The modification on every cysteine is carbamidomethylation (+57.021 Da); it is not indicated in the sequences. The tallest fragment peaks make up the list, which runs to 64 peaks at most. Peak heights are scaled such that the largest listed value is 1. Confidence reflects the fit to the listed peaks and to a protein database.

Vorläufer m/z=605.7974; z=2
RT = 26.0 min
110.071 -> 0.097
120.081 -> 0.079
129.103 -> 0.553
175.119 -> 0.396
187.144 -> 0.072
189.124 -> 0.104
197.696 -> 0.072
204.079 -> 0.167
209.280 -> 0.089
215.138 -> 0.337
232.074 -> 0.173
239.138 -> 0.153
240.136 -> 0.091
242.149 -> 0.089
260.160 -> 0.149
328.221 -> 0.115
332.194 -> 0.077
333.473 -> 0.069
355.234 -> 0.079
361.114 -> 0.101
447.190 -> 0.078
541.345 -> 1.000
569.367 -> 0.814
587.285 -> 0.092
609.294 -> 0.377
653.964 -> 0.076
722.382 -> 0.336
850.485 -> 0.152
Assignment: CAEKLSSYPR
Reliability: near certain, 99%
Runners-up: none
Formula: C51H83N15O17S
Explained intensity: 28%
Cleavages seen: 5 of 9
Protein: Isoform 3 of Dynamin-2 (DNM2, P50570-3)
Species: Homo sapiens
Neutral mass: 1209.580 Da
Residues whose order the peaks leave open: C1-A2, S6-P9
Annotation: {"175.119": "y1", "609.294": "y5", "722.382": "y6", "850.485": "y7", "232.074": "b2", "361.114": "b3", "204.079": "a2"}

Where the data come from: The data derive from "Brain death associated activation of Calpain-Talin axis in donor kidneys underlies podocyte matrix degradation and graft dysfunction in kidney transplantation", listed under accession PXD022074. Taxonomy: Homo sapiens. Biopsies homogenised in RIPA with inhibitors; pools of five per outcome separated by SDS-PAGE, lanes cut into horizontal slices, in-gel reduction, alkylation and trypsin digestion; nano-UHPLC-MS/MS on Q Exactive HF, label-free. Recorded for this sample: run type: fraction series; material: kidney cortex biopsy, pooled; fraction: gel slice 08. The peptides come from proteins digested with trypsin. For these measurements the instrument was Q Exactive HF.